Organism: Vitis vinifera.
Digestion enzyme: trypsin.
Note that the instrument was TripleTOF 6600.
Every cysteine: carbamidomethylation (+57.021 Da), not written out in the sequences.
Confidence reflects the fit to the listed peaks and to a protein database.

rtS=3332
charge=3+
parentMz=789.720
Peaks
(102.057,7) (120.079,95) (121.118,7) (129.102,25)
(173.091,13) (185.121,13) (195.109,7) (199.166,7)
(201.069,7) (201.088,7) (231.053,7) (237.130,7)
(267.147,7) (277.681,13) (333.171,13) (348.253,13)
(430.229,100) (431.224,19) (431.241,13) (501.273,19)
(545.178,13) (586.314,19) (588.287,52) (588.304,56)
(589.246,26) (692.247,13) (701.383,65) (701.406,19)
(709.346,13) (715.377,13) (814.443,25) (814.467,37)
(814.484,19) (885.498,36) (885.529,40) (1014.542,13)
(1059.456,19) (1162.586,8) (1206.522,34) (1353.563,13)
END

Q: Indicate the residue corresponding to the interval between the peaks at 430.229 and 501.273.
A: The separation is 71.044, consistent with alanine (A) at residue mass 71.037.

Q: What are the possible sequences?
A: SGKELAENDDFFEALISAPGEK, probability 99%

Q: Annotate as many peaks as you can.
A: y3 at 333.17; y4 at 430.23; y5 at 501.27; y6 at 588.30; y7 at 701.38; y8 at 814.47; y9 at 885.50; y10 at 1014.54; b6 at 586.31; b7 at 715.38; b10 at 1059.46; b11 at 1206.52; b12 at 1353.56; y1-18 at 129.10; int AE-28 at 173.09; int AE at 201.09; immonium E at 102.06; immonium F at 120.08

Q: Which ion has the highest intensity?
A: At m/z 430.229: y4, corresponding to the last 4 residues (PGEK), charge 1+.

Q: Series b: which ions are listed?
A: b6, b7, b10, b11 and b12.

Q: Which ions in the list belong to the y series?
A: y3, y4, y5, y6, y7, y8, y9 and y10.

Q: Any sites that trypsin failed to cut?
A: 1 (after K3).